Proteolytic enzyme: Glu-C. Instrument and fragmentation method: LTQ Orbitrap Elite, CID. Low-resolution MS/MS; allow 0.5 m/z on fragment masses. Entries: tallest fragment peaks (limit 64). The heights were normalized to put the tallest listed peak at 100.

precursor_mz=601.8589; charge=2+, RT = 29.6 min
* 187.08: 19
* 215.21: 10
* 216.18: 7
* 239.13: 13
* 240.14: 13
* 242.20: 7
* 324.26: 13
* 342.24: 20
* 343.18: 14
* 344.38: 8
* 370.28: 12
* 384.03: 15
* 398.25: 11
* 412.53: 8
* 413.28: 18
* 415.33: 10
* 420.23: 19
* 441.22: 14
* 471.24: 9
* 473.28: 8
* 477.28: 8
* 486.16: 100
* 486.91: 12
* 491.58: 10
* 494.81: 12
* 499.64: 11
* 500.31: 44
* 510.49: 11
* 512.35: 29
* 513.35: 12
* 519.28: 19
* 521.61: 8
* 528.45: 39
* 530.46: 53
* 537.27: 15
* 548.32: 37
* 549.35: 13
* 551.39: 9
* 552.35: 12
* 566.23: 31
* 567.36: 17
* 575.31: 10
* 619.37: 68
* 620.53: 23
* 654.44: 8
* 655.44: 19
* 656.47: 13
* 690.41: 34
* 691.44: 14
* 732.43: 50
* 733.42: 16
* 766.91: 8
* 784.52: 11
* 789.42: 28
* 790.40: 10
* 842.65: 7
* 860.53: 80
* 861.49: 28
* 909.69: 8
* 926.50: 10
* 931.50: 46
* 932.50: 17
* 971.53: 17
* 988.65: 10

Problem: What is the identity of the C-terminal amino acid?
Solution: E, that is, glutamate.

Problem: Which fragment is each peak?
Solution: [(860.53, "y8"), (619.37, "y6"), (732.43, "y7"), (500.31, "b9++"), (528.45, "b10++"), (548.32, "y5"), (861.49, "y8 isotope"), (620.53, "y6 isotope"), (655.44, "b6"), (187.08, "a2 or y2-H2O"), (420.23, "y4"), (971.53, "y9-NH3"), (733.42, "y7 isotope"), (343.18, "b3"), (549.35, "y5 isotope"), (494.81, "y9++"), (988.65, "y9"), (215.21, "b2"), (471.24, "b4"), (551.39, "y10++")]

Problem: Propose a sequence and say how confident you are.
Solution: TIQKIAKSKGE, very high

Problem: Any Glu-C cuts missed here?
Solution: No missed sites.

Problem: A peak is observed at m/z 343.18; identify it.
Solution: You are looking at b3 at m/z 343.18, which corresponds to the first 3 residues (TIQ), charge 1+.

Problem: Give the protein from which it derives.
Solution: Uncharacterized oxidoreductase C26F1.07 (SPAC26F1.07, Q10494), residues 237 to 247.